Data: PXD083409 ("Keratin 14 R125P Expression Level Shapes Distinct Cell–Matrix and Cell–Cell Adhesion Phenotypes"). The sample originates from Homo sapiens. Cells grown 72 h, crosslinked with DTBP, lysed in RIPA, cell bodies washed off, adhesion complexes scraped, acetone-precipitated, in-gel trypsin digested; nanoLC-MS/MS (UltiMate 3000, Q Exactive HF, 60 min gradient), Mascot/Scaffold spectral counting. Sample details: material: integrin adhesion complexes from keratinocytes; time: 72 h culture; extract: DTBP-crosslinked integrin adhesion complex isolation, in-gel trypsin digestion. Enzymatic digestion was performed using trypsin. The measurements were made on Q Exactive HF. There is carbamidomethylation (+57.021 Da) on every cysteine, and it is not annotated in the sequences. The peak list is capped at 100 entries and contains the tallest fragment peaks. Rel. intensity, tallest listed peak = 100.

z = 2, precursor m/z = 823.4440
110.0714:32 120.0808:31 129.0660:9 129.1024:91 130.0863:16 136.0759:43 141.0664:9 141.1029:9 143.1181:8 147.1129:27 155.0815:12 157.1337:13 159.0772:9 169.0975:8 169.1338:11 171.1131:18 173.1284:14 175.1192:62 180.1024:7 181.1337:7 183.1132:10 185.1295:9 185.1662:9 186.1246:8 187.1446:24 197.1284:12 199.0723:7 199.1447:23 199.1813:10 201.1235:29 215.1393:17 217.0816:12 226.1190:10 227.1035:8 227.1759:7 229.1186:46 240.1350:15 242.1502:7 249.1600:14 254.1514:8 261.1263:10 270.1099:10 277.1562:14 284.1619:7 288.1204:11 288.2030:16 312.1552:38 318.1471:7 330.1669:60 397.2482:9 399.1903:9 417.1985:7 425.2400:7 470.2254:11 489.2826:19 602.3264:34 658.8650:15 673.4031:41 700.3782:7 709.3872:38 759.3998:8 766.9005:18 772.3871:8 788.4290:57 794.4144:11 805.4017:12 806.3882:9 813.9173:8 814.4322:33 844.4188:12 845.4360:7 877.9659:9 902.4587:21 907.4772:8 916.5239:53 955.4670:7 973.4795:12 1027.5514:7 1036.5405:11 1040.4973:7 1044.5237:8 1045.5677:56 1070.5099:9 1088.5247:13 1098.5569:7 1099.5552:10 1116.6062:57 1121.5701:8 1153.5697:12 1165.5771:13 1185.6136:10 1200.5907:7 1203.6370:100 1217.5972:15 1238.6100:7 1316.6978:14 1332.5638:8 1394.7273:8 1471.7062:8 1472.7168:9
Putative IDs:
- LDTLSAEKDALSGAVR (prob. 0.99)
Mods: none
Elemental formula: C69H120N20O26
Calculated mass: 1644.8683 Da
Error: +3.1 ppm
Cleavages seen: 12 of 15
Protein: Huntingtin-interacting protein 1-related protein (HIP1R, O75146)
Species: Homo sapiens
Measured neutral mass: 1644.873 Da
Annotated peaks: 129.07 (int GA); 141.07 (int SA-H2O); 143.12 (int AV-CO); 157.13 (int AL-CO); 159.08 (int SA); 171.11 (int AV); 175.12 (y1); 185.13 (int AL); 187.14 (int TL-CO); 197.13 (int TL-H2O); 199.07 (int DT-H2O); 201.12 (a2); 215.14 (int TL); 217.08 (int DT); 229.12 (b2); 270.11 (int SAE-H2O); 288.12 (int SAE); 312.16 (b3-H2O); 330.17 (b3); 417.20 (int DTLS); 425.24 (b4-H2O); 489.28 (y5); 602.33 (y12^2+); 658.87 (y13^2+); 673.40 (y7); 700.38 (y14-H2O^2+); 709.39 (y14^2+); 766.90 (y15^2+); 788.43 (y8); 814.43 (precursor-H2O^2+); 916.52 (y9); 955.47 (b9-H2O); 973.48 (b9); 1027.55 (y10-H2O); 1044.52 (b10); 1045.57 (y10); 1116.61 (y11); 1185.61 (y12-H2O); 1203.64 (y12)